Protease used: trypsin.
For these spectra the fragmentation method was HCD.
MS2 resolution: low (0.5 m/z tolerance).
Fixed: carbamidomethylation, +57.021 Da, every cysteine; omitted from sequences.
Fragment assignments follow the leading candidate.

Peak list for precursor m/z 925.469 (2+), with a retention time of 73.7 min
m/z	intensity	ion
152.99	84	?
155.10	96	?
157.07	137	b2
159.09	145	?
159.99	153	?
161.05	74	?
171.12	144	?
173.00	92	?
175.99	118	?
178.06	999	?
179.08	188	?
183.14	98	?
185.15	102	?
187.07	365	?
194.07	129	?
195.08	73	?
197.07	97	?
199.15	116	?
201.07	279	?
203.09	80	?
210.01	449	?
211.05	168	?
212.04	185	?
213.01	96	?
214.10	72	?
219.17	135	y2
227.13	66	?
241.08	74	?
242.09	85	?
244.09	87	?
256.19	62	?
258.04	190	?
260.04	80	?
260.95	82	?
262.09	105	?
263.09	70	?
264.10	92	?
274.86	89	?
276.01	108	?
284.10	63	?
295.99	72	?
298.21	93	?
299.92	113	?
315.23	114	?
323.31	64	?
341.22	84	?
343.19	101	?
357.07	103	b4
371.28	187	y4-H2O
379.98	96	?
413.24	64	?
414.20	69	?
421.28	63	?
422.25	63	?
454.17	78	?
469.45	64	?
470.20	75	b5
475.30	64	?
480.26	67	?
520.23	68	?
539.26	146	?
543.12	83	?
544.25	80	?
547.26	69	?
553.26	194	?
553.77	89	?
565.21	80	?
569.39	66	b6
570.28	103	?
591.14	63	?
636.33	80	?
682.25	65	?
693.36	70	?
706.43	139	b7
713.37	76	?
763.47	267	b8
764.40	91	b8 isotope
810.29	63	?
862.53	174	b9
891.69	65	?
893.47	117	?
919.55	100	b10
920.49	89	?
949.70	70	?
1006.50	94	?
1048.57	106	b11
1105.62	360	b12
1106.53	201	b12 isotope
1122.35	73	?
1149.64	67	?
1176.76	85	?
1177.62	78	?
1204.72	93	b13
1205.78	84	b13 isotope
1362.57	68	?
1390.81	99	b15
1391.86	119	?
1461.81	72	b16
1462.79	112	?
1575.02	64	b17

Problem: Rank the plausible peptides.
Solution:
1. VGEAIVHGVGEGVGEALGEA [99%]

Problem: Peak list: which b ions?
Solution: b2, b4, b5, b6, b7, b8, b9, b10, b11, b12, b13, b15, b16 and b17.